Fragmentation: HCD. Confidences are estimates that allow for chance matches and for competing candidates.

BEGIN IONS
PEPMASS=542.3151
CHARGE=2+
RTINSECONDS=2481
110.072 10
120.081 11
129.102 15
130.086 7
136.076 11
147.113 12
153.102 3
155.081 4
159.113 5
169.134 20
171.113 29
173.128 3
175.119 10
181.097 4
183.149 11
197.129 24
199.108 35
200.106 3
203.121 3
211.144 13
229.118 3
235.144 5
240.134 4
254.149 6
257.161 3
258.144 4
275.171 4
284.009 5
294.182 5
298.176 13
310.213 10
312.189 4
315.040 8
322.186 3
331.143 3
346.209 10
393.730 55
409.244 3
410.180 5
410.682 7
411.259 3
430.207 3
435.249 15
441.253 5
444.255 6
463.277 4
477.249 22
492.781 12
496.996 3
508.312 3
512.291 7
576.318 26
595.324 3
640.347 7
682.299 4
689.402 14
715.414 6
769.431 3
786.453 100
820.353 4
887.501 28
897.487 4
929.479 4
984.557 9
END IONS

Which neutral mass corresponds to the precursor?
1082.616 Da, found by subtracting 1.00728 from the m/z and multiplying the difference by 2.

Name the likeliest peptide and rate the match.
#1 VPTPLVMAQK 99%

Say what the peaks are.
786.45 y7+ | 393.73 y7++ | 199.11 internal PT | 171.11 internal PT-CO | 887.50 y8+ | 576.32 y5+ | 197.13 b2+ | 477.25 y4+ | 169.13 a2+ | 435.25 y8-H2O++ | 129.10 y1-H2O+ | 689.40 y6+ | 211.14 internal PL | 298.18 b3+ | 492.78 y9++ | 147.11 y1+ | 183.15 internal PL-CO | 346.21 y3+ | 310.21 internal PLV | 984.56 y9+ | 512.29 internal PLVMA | 640.35 internal PLVMAQ | 130.09 y1-NH3+ | 444.26 y8++ | 294.18 internal TPL-H2O | 441.25 internal PLVM | 258.14 y2-NH3+ | 181.10 internal PT-H2O | 275.17 y2+ | 312.19 internal TPL | 257.16 y2-H2O+ | 769.43 y7-NH3+ | 409.24 internal PTPL | 411.26 internal TPLV | 508.31 b5+ | 331.14 internal MAQ